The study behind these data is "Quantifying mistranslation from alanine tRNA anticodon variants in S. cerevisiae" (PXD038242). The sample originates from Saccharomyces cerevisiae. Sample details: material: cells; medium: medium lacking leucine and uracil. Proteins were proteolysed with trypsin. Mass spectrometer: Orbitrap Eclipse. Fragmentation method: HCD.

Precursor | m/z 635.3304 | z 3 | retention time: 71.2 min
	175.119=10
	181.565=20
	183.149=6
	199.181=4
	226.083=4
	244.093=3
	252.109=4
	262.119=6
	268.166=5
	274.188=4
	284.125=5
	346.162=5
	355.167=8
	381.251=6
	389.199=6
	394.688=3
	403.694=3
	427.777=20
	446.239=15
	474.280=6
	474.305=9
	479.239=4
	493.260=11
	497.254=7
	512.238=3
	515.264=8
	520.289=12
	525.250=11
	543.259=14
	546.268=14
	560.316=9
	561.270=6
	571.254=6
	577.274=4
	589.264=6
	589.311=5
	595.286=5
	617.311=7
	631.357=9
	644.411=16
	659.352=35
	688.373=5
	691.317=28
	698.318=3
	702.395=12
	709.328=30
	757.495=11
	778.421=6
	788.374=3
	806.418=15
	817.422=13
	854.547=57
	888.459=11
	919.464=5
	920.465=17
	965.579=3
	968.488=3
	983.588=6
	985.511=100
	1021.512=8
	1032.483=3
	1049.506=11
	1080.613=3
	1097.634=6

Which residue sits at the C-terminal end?
R, that is, arginine.

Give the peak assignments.
175.119 y1 +R
474.280 y3 +WI
589.311 y4 +D
702.395 y5 +L
817.422 y6 +D
888.459 y7 +A
985.511 y8 +P
493.260 y8++
595.286 b5
709.328 b6 +N
355.167 b6++
403.694 b7++ +P
919.464 b8 +L
968.488 y8-NH3
577.274 b5-H2O
691.317 b6-H2O
346.162 b6-H2O++
788.374 b7-H2O
394.688 b7-H2O++
284.125 int. PAD
479.239 int. NIHN
512.238 int. PADLD
698.318 int. PADLDW

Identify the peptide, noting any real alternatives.
ETNIHNPLPADLDWIR
Confidence: 0.98

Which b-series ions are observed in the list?
b5, b6, b7 and b8.

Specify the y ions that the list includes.
y1, y3, y4, y5, y6, y7 and y8.

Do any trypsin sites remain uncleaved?
No missed sites.

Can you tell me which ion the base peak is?
You are looking at y8 at m/z 985.511, which corresponds to the last 8 residues (PADLDWIR), charge 1+.